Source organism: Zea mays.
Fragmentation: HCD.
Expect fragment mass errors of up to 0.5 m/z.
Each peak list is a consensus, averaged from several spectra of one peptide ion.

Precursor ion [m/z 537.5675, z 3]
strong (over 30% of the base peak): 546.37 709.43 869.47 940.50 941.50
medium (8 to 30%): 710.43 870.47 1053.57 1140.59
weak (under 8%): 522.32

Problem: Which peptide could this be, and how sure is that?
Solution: C(+57.02)YFSIAC(+57.02)YFHSR
Est. probability: 99%

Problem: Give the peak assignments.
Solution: 546.37 is y4 | 709.43 is y5 | 869.47 is y6 | 940.50 is y7 | 1053.57 is y8 | 1140.59 is y9 | 710.43 is y5 13C | 870.47 is y6 13C | 941.50 is y7 13C